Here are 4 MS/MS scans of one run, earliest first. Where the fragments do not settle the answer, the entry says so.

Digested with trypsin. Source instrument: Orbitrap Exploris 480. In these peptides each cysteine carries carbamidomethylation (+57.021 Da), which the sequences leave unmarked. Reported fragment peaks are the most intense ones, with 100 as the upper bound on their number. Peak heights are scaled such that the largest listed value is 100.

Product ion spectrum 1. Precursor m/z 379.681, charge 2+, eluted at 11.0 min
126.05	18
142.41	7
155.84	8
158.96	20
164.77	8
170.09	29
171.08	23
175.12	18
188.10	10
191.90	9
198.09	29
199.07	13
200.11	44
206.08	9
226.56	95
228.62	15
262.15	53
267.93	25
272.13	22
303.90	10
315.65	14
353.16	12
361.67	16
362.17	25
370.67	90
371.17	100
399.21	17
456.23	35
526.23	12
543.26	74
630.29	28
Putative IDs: unidentified

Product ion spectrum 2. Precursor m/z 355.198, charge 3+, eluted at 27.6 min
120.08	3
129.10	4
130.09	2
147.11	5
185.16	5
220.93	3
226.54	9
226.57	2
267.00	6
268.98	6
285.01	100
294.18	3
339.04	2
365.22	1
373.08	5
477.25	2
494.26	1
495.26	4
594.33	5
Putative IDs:
1) KSPEKEAFK (confidence 0.90)
Matched intensity: 12%
Annotation:
- 120.08: F immonium
- 129.10: y_1-H2O
- 130.09: y_1-NH3
- 147.11: y_1
- 294.18: y_2
- 365.22: y_3
- 494.26: y_4

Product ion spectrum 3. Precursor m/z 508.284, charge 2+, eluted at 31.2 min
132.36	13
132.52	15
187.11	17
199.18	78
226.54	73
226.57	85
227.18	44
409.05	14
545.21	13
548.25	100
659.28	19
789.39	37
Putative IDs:
1) IILQPCGSK (confidence 0.80)
Annotation:
- 199.18: a_2
- 227.18: b_2
- 548.25: y_5
- 659.28: y_6-NH3
- 789.39: y_7

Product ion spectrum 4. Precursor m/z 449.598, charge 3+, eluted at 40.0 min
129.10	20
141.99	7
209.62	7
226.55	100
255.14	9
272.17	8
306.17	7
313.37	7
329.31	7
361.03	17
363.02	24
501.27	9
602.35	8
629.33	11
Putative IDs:
1) LKYSILQQTPR (confidence 0.90)
Matched intensity: 19%
Annotation:
- 255.14: y_2-NH3
- 272.17: y_2
- 306.17: y_5-H2O^2
- 501.27: y_4
- 629.33: y_5